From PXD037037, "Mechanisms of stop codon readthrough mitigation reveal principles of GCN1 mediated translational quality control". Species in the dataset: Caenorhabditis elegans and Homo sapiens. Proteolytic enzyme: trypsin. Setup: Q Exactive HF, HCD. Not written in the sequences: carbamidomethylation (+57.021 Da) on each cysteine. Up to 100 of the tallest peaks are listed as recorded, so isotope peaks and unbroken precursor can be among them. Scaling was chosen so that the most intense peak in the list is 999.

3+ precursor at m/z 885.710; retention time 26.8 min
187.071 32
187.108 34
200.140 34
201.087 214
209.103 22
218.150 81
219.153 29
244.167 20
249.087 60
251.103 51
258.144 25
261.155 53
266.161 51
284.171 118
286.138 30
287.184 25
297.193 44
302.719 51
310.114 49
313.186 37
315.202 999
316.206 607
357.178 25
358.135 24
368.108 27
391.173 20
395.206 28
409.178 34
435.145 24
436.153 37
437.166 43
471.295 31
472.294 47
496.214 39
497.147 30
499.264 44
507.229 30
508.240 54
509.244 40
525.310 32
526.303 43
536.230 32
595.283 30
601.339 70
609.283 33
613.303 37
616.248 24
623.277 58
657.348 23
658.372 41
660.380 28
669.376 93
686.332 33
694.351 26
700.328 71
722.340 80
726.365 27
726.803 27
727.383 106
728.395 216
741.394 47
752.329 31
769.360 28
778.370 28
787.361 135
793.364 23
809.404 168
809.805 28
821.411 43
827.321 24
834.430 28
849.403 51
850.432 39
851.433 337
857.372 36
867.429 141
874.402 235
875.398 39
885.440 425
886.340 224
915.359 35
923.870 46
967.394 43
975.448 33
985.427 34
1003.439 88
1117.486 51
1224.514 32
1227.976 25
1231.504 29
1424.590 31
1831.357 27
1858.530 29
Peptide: AELN(+0.98)GHVSPSNSDDNNESSSNSQHK
Match probability: 0.95
Modifications: deamidation on N4
Chemical formula: C103H159N35O48
Share of listed intensity explained: 24%
Bond coverage: 13 of 24
Taxon: Caenorhabditis elegans
Residues the ladder does not order: A1-E2, L3-H6, P9-D14, S22-Q23, H24-K25
Fragment ions: [(201.087, "b2"), (266.161, "y2-H2O"), (284.171, "y2"), (286.138, "internal-LN(+0.98)G"), (310.114, "internal-N(+0.98)GH"), (358.135, "internal-NNE"), (395.206, "y3-NH3"), (499.264, "y4"), (595.283, "y5-H2O"), (613.303, "y5"), (623.277, "b6"), (694.351, "a7"), (700.328, "y6"), (722.340, "b7"), (769.360, "y7-H2O"), (787.361, "y7"), (857.372, "y8-NH3"), (874.402, "y8"), (875.398, "y8 isotope"), (915.359, "y17-NH3++"), (923.870, "y17++"), (967.394, "y18++"), (975.448, "b10-H2O"), (985.427, "y9-H2O"), (1003.439, "y9"), (1117.486, "y10"), (1424.590, "b14")]